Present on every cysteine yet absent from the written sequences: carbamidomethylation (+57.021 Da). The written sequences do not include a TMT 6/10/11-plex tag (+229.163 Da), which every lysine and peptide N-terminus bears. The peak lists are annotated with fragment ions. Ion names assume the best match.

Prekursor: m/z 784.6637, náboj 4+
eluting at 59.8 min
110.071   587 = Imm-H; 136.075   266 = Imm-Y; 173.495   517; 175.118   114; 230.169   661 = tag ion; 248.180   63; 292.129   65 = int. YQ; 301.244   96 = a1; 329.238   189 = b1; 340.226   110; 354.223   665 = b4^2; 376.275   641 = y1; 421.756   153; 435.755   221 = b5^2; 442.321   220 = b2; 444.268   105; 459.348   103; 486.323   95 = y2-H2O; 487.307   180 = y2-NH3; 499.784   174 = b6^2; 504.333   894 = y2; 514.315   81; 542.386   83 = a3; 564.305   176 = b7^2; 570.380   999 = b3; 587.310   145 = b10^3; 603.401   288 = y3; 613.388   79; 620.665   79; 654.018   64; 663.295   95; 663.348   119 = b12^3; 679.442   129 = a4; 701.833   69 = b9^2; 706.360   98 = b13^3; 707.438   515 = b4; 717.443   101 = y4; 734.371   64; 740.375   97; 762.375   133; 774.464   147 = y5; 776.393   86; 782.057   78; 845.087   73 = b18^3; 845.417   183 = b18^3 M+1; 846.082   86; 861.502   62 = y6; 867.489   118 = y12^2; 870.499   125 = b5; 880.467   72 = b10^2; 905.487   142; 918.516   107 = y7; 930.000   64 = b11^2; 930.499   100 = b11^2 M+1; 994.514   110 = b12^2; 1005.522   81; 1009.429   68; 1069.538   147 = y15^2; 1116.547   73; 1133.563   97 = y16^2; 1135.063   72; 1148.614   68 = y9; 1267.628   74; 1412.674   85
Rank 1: VLQHYQECDKVEETGSGNVQK
Certainty: 0.99
Close rivals: none in contention
Modified residues: only the fixed ones; Formula: C126[13C]12H222N33[15N]3O44S; Theoretical neutral mass: 3134.6275 Da; Error: -0.6 ppm; Intensity explained: 77%; Cleavages seen: 19 of 20; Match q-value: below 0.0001; Residues the ladder does not order: C8-D9

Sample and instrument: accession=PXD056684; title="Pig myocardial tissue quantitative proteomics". The material is from Sus scrofa domesticus. Experimental condition: strain: Large White; material: myocardial tissue. Proteins were proteolysed with trypsin. The instrument was Orbitrap Fusion, and the fragmentation method was HCD.